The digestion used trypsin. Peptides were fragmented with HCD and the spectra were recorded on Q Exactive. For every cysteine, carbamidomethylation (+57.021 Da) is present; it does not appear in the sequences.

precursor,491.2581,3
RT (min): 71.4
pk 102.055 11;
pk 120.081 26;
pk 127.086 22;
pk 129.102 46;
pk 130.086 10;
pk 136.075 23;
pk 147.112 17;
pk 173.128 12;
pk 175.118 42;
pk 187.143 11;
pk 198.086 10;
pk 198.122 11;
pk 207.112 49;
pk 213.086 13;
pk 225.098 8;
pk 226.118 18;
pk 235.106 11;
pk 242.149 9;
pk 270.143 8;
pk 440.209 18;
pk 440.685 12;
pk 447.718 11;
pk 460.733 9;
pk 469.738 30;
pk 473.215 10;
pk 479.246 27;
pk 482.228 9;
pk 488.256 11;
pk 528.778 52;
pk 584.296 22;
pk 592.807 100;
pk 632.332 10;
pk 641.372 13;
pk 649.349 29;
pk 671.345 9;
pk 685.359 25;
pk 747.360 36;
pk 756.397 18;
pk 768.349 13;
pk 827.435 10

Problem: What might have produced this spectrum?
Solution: SSIQVTRPDGQQR [secure, 99%]

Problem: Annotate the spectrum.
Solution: 175.118 (y1); 488.256 (y4); 479.246 (y8^2+); 528.778 (y9^2+); 592.807 (y10^2+); 649.349 (y11^2+); 584.296 (y10-NH3^2+); 270.143 (b3-H2O)